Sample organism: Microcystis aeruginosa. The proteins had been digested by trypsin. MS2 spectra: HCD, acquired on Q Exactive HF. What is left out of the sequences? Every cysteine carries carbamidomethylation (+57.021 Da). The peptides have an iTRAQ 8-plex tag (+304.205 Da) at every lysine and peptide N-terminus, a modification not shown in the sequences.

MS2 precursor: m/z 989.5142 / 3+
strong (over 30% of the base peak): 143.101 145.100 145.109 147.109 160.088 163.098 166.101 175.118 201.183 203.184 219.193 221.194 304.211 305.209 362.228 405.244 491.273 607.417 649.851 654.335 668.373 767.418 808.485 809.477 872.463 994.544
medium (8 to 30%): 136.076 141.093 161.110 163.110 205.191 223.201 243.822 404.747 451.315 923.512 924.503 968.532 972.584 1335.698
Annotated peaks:
m/z 175.118: y1 +R
m/z 607.417: y2 +K
m/z 304.211: y2²⁺
m/z 808.485: y4 +SN
m/z 404.747: y4²⁺
m/z 923.512: y5 +D
m/z 994.544: y6 +A
m/z 362.228: b1 +G
m/z 491.273: b2 +E
m/z 654.335: b3 +Y
m/z 767.418: b4 +L
m/z 136.076: imm(Y)
m/z 305.209: whole tag
Assignment: GEYLSSSQLDALSAM[Oxidation]VADSNKR
Match confidence: 0.90
Modified residues: oxidation on M15; Monoisotopic mass: 2965.5276 Da; Cleavages seen: 9 of 21; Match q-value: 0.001; Protein match: Phycocyanin beta subunit (cpcB1, B0JHB5); Location: 16-37; Organism: Microcystis aeruginosa; Order taken from the database: S5-V16, S19-N20